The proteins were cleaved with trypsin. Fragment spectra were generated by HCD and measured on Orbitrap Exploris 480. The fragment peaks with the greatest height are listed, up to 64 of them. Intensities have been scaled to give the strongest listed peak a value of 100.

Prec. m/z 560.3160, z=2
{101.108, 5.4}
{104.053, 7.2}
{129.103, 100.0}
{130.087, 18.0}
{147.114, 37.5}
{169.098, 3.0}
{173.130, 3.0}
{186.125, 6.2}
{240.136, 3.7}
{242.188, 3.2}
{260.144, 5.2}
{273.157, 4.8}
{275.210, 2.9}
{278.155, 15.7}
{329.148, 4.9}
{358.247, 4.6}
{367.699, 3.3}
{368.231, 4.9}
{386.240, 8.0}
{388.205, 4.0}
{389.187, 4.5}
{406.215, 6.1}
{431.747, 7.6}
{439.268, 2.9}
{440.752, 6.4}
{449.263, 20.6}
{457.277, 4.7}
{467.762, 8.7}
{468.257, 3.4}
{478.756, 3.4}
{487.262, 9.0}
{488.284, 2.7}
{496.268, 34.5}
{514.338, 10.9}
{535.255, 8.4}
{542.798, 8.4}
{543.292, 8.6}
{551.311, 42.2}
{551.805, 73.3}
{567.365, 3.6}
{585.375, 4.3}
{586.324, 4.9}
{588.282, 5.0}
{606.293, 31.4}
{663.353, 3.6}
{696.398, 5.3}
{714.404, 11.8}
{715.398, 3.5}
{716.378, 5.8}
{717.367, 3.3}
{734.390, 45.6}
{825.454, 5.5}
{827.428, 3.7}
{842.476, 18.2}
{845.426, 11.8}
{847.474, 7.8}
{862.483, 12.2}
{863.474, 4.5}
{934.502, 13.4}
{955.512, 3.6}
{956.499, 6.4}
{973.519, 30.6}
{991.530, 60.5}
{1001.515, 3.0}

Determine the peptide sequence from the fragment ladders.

Since the precursor at m/z 560.3160 has charge 2+, its neutral mass is 1118.617 Da.

y ladder (C-terminus first), start = water + proton (19.018):
y1 147.114: +128.096 = K
y2 278.155: +131.041 = M
y3 406.215: +128.060 = Q
y4 535.255: +129.040 = E
y5 606.293: +71.038 = A
y6 734.390: +128.097 = K
y7 847.474: +113.084 = L/I
y8 934.502: +87.028 = S
y9 991.530: +57.028 = G
From the last y ion to the whole peptide (MH+): 128.09 = K

b series (read from the N-terminus; start 1.007, a proton):
b2 186.125: +185.118 = a gap that may be G + K (this step gives no order)
b3 273.157: +87.032 = S
b4 386.240: +113.083 = L/I
b5 514.338: +128.098 = K
b6 585.375: +71.037 = A
b8 842.476: +257.101 = a gap that may be A + W, or E + Q (this step gives no order)
b9 973.519: +131.043 = M
MH+ - H2O - last b ion: 128.10 = K

The match is the peptide KGSLKAEQMK. Its calculated mass is 1118.612 Da. The masses do not tell L from I, so that choice is not read from the ladders.

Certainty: very high
Marked peaks: [(101.108, "a1"), (104.053, "Imm-M"), (129.103, "y1-H2O"), (130.087, "y1-NH3"), (147.114, "y1"), (169.098, "b2-NH3"), (186.125, "b2"), (242.188, "internal-LK"), (260.144, "y2-H2O"), (273.157, "b3"), (278.155, "y2"), (329.148, "internal-AEQ"), (358.247, "a4"), (367.699, "y6^2+"), (368.231, "b4-H2O"), (386.240, "b4"), (388.205, "y3-H2O"), (389.187, "y3-NH3"), (406.215, "y3"), (467.762, "y8^2+"), (487.262, "b9^2+"), (496.268, "y9^2+"), (514.338, "b5"), (535.255, "y4"), (551.311, "parent-H2O^2+"), (551.805, "parent-NH3^2+"), (567.365, "b6-H2O"), (585.375, "b6"), (588.282, "y5-H2O"), (606.293, "y5"), (716.378, "y6-H2O"), (717.367, "y6-NH3"), (734.390, "y6"), (825.454, "b8-NH3"), (842.476, "b8"), (847.474, "y7"), (934.502, "y8"), (955.512, "b9-H2O"), (956.499, "b9-NH3"), (973.519, "b9"), (991.530, "y9")]